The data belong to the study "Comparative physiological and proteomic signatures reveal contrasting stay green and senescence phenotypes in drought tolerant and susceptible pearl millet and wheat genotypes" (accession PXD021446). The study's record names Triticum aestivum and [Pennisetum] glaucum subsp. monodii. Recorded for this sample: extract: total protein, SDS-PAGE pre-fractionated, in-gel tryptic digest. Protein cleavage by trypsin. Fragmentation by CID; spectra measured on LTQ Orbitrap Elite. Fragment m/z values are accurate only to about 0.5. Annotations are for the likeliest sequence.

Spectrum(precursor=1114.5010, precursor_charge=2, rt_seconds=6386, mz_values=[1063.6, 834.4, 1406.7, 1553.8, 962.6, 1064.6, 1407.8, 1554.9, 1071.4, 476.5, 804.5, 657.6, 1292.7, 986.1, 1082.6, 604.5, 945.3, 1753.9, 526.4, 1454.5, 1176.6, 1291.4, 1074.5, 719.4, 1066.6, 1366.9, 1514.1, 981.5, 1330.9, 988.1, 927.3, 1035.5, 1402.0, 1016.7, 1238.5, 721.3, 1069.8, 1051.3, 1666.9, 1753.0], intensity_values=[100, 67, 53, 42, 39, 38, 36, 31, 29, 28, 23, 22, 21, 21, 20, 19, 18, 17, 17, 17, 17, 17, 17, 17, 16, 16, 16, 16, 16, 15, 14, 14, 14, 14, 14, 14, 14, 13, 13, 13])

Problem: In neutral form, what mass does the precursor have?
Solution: With 1.00728 as the proton mass, (m/z − 1.00728) × 2 = 2226.987 Da.

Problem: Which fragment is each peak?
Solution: y4 476.5 | y5 +Q 604.5 | y6 +D 719.4 | y7 +D 834.4 | y8 +Q 962.6 | y9 +T 1063.6 | y10 +L 1176.6 | y12 +DD 1406.7 | y13 +F 1553.8 | y14 +I 1666.9 | y15 +S 1753.9 | b7-18 804.5 | y9 M+1 1064.6 | y12 M+1 1407.8 | y13 M+1 1554.9

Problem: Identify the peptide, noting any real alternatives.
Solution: TEIMSIFDDLTQDDQDSVR (confidence 99%)

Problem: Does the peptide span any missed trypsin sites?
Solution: The peptide contains none.

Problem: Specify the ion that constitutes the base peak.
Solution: The ion y9 gives the peak at m/z 1063.6; it corresponds to the last 9 residues (TQDDQDSVR), charge 1+.

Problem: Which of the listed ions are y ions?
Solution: y4, y5, y6, y7, y8, y9, y10, y12, y13, y14 and y15.

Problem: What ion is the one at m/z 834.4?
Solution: The peak at m/z 834.4 comes from y7, that is, the last 7 residues (DDQDSVR), charge 1+.